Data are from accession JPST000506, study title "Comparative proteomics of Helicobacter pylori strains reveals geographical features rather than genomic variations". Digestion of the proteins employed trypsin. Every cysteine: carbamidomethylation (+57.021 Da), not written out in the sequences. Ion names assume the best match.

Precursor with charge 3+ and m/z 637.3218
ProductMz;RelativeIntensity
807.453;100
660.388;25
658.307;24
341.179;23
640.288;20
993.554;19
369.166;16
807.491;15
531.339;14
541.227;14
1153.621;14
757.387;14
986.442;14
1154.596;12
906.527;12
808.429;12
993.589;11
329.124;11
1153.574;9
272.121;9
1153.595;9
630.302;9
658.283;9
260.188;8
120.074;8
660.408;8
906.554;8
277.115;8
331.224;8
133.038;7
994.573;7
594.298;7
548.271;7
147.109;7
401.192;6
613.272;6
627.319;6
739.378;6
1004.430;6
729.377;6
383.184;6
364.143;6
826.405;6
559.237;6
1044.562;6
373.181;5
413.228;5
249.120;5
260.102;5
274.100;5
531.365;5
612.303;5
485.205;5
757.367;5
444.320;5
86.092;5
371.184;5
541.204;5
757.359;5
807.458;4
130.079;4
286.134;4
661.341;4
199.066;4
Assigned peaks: 272.12 -> int. DGV; 274.10 -> b3; 444.32 -> y4; 541.23 -> b6-H2O; 559.24 -> b6; 640.29 -> b7-H2O; 658.31 -> b7; 660.39 -> y6; 729.38 -> a8; 757.37 -> b8; 807.46 -> y7; 906.53 -> y8; 986.44 -> b10-H2O; 993.55 -> y9; 1004.43 -> b10; 1153.60 -> y10; 1154.60 -> y10 isotope
Putative peptide: ESGIDGVVCSVFESLAIK
Posterior probability: 99%
Monoisotopic mass: 1908.9503 Da
Matched intensity: 30%
Bond coverage: 9 of 17